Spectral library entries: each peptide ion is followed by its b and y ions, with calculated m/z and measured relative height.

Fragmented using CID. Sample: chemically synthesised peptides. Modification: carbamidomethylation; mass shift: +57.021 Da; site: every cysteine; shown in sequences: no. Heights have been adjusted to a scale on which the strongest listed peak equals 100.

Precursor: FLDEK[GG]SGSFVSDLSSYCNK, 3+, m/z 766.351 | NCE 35
261.160:14[b(2)] 374.187:2[b(5)^2] 376.187:13[b(3)] 379.661:3[y(6)^2] 421.186:26[y(3)] 436.203:3[y(7)^2] 489.730:4[b(8)^2] 493.716:2[y(8)^2]
505.229:11[b(4)] 537.232:11[y(9)^2] 563.264:11[b(9)^2] 584.250:59[y(4)] 586.766:12[y(10)^2] 612.798:49[b(10)^2] 656.314:15[b(11)^2] 660.300:10[y(11)^2]
671.282:96[y(5)] 703.816:4[y(12)^2] 713.828:42[b(12)^2] 732.327:12[y(13)^2] 747.367:42[b(5)] 758.314:100[y(6)] 770.370:5[b(13)^2] 775.843:5[y(14)^2]
813.886:24[b(14)^2] 834.399:15[b(6)] 857.402:25[b(15)^2] 871.398:33[y(7)] 891.421:10[b(7)] 896.912:15[y(15)^2] 938.934:13[b(16)^2] 961.433:5[y(16)^2]
978.453:15[b(8)] 986.425:29[y(8)] 1018.947:40[y(17)^2] 1073.457:63[y(9)] 1075.489:21[y(18)^2] 1125.521:17[b(9)] 1172.525:6[y(10)] 1224.589:14[b(10)]
1311.622:3[b(11)] 1319.594:1[y(11)] 1426.649:4[b(12)]

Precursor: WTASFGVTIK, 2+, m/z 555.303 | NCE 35
260.197:11[y(2)] 288.134:27[b(2)] 332.705:1[y(6)^2] 359.171:2[b(3)] 361.245:19[y(3)] 446.203:6[b(4)] 460.313:4[y(4)] 462.263:1[y(9)^2]
517.334:19[y(5)] 593.272:3[b(5)] 650.293:2[b(6)] 664.403:12[y(6)] 749.362:3[b(7)] 751.435:23[y(7)] 822.472:100[y(8)] 850.409:18[b(8)]
923.520:11[y(9)] 963.493:3[b(9)]

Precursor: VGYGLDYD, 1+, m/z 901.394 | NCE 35
297.108:3[y(2)] 320.160:2[b(3)] 377.182:3[b(4)] 412.135:3[y(3)] 490.266:22[b(5)] 525.219:5[y(4)] 582.241:13[y(5)] 605.293:68[b(6)]
745.304:45[y(6)] 768.356:100[b(7)] 802.325:10[y(7)]

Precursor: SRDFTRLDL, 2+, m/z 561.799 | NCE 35
244.140:3[b(2)] 247.129:1[y(2)] 359.167:9[b(3)] 360.213:1[y(3)] 382.719:11[y(6)^2] 438.738:4[b(7)^2] 496.251:100[b(8)^2] 516.314:1[y(4)]
607.283:3[b(5)] 617.362:3[y(5)] 764.430:9[y(6)] 879.457:9[y(7)]

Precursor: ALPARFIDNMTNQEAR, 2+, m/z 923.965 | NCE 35
503.257:1[y(4)] 509.319:2[b(5)] 617.300:2[y(5)] 656.388:1[b(6)] 718.348:3[y(6)] 736.869:2[b(13)^2] 747.860:1[y(12)^2] 769.472:4[b(7)]
801.391:1[b(14)^2] 831.904:5[y(14)^2] 849.388:4[y(7)] 884.499:100[b(8)] 888.446:2[y(15)^2] 963.431:98[y(8)] 998.542:2[b(9)] 1078.458:7[y(9)]
1129.582:2[b(10)] 1191.542:4[y(10)] 1230.630:2[b(11)] 1338.611:7[y(11)] 1344.673:3[b(12)] 1472.731:2[b(13)] 1601.774:10[b(14)] 1672.811:4[b(15)]